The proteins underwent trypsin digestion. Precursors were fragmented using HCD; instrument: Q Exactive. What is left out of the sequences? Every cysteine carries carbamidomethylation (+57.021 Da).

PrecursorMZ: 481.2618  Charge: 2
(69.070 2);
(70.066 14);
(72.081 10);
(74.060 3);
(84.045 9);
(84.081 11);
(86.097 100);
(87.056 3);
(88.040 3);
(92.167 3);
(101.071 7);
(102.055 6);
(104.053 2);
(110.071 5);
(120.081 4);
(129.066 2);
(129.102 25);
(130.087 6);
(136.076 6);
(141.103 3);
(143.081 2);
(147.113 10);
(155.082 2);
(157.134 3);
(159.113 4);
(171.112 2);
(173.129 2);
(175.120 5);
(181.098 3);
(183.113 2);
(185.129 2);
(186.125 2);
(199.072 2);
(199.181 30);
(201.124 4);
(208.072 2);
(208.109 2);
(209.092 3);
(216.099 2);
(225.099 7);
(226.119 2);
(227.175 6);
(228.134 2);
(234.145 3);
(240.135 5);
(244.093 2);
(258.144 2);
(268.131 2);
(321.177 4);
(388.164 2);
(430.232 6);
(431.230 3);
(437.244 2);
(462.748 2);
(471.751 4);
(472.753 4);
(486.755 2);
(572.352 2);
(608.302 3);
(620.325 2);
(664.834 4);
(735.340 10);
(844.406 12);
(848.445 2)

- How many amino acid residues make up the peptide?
  9 residues in total.

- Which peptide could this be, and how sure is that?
  LIDAETTAK
Confidence: very high

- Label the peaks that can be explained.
  147.113 [y1], 620.325 [y6], 227.175 [b2], 129.102 [y1-18], 130.087 [y1-17], 201.124 [y2-17], 199.181 [a2], 472.753 [prec-17(2+)], 74.060 [imm T], 84.045 [imm E-18], 84.081 [imm K-17], 86.097 [imm L/I], 88.040 [imm D], 102.055 [imm E]

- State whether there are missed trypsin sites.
  No site was missed.

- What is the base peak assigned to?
  You are looking at imm L/I at m/z 86.097, which corresponds to the immonium ion of leucine or isoleucine.